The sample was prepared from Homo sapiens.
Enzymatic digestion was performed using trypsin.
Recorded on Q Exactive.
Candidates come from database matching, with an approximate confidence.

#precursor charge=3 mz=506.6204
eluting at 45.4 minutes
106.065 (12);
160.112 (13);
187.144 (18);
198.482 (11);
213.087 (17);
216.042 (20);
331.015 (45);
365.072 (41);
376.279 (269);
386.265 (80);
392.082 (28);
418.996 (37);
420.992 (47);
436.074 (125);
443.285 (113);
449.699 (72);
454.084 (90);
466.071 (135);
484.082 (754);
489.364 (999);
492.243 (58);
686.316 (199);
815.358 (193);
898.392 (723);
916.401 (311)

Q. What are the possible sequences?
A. (tmt)-GVGY(ph)ETILK(tmt)
Estimated confidence: 0.99

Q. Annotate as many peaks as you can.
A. imm. Y(ph) at 216.04; y1 at 376.28; b2 at 386.27; b3 at 443.29; y2 at 489.36; b4 at 686.32; b5 at 815.36; b6-H2O at 898.39; b6 at 916.40

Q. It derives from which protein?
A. G-protein coupled receptor family C group 5 member C (GPRC5C, Q9NQ84), residues 321 to 329.

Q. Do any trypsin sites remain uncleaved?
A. It has none.